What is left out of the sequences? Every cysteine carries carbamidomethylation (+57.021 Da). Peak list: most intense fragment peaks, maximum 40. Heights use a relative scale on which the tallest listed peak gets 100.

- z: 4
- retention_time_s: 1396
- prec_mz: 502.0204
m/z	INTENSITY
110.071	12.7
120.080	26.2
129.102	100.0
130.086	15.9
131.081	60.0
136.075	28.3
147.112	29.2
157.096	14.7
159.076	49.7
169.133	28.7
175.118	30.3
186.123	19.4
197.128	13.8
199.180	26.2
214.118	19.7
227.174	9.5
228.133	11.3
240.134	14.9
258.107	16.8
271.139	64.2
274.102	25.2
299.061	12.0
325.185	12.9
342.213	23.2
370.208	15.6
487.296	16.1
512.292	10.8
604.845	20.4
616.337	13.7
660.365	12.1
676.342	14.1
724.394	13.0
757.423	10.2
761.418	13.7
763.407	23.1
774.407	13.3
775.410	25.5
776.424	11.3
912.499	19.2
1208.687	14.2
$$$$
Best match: SADAPVQQPAKGPFVHSLR (90%)
Chemical formula: C89H141N27O26
Measured neutral mass: 2004.052 Da
Residues whose order the peaks leave open: S1-A2, A4-Q8, P9-K11, G12-V15, H16-L18
Identified fragments: y1 (175.118), y4 (512.292), y8 (912.499), y11 (1208.687), y11^2+ (604.845), y17^3+ (616.337), b2 (159.076), b3 (274.102), y12-NH3^2+ (660.365), y13-NH3^2+ (724.394), a2 (131.081), int(ADA) (258.107), int(PVQ) (325.185), Imm-H (110.071), Imm-F (120.080)

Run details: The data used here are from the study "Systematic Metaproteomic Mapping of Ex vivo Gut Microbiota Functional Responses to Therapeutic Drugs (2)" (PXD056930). Conditions of this sample: organism: human gut metagenome; material: feces (ex vivo cultured gut microbiota). The sample was digested using trypsin. Fragment spectra were generated by HCD and measured on Orbitrap Exploris 480.